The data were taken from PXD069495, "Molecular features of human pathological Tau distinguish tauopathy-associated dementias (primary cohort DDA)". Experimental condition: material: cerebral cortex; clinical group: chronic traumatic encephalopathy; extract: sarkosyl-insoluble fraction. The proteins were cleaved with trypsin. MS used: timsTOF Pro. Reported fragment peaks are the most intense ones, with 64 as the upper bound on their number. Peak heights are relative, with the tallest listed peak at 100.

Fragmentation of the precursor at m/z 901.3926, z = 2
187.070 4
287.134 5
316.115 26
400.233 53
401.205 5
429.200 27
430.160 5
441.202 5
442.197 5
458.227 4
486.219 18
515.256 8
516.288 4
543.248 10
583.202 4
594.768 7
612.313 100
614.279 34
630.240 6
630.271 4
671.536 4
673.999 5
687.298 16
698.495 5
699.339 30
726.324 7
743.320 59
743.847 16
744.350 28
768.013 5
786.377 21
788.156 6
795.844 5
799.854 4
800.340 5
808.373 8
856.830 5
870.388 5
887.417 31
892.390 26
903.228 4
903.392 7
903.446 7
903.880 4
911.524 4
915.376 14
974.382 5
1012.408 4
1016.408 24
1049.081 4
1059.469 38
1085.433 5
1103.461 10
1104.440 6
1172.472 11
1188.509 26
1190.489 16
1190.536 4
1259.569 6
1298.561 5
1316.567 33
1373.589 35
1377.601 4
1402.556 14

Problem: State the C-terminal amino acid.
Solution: Arginine (R).

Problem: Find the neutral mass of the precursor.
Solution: The m/z less the proton mass (1.00728), all multiplied by 2, is 1800.771 Da.

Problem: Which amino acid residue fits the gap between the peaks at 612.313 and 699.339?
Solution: Observed 87.026, residue mass 87.032, matched to serine (S).

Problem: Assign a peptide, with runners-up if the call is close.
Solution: GEELGGAEGDTSSPDPAGR, probability 99%

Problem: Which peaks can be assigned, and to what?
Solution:
* 612.31 = y6
* 743.32 = b8
* 400.23 = y4
* 1059.47 = y11
* 1373.59 = y15
* 614.28 = b7
* 1316.57 = y14
* 887.42 = y9
* 699.34 = y7
* 744.35 = y16++ iso1
* 429.20 = b4
* 892.39 = prec-H2O++
* 1188.51 = y12
* 316.12 = b3
* 1016.41 = b11
* 786.38 = y8
* 486.22 = b5
* 1190.49 = b13
* 743.85 = y16++
* 687.30 = y15++
* 915.38 = b10
* 1402.56 = b15
* 1172.47 = b13-H2O
* 1103.46 = b12
* 543.25 = b6
* 515.26 = y5
* 808.37 = y17++
* 594.77 = y12++
* 1259.57 = y13
* 1298.56 = y14-H2O
* 800.34 = b9
* 870.39 = y9-NH3
* 1085.43 = b12-H2O
* 401.21 = a4
* 799.85 = y17-NH3++
* 458.23 = a5
* 187.07 = b2
* 630.27 = y13++

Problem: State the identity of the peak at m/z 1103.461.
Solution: The ion b12 accounts for m/z 1103.461: the first 12 residues (GEELGGAEGDTS), charge 1+.

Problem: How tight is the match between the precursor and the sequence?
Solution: With a calculated m/z of 901.3954, the error comes to -3.1 ppm.

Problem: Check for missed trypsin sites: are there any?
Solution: Zero.